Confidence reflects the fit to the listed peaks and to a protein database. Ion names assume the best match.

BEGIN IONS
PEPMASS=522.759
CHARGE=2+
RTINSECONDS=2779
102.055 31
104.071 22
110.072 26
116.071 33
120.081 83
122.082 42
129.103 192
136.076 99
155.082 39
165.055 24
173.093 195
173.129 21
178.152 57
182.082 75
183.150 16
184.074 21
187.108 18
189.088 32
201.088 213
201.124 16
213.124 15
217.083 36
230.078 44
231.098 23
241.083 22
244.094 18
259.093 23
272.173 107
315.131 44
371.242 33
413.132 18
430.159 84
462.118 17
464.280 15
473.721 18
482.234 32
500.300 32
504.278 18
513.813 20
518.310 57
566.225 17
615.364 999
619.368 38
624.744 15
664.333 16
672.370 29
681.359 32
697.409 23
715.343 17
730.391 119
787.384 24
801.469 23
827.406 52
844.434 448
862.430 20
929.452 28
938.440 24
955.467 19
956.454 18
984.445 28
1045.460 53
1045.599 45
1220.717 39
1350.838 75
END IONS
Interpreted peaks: 116.07 (y1) | 272.17 (y2) | 371.24 (y3) | 518.31 (y4) | 615.36 (y5) | 730.39 (y6) | 844.43 (y7) | 201.09 (b2) | 315.13 (b3) | 430.16 (b4) | 929.45 (b8) | 500.30 (y4-H2O) | 827.41 (y7-NH3) | 955.47 (y8-H2O) | 956.45 (y8-NH3) | 413.13 (b4-NH3) | 173.09 (a2) | 230.08 (internal ND) | 244.09 (internal EN) | 102.06 (Imm-E) | 120.08 (Imm-F)
Call: AENDPFVRP [almost certain]
Mods: none | Elemental formula: C46H69N13O15 | Theoretical neutral mass: 1043.5036 Da | Matched intensity: 65% | Bond coverage: 7 of 8 | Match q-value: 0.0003 | Protein match: Serine/threonine-protein kinase tousled-like 1 (TLK1, Q9UKI8) | Position in protein: 377-385 | Precursor neutral mass: 1043.503 Da

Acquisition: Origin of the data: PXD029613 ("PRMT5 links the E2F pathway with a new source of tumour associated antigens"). Species: Homo sapiens. Sample conditions: strain: HCT116; material: colon cancer cells. No digest: the peptides were measured without adding a protease. The experiment used Orbitrap Fusion Lumos as its mass spectrometer.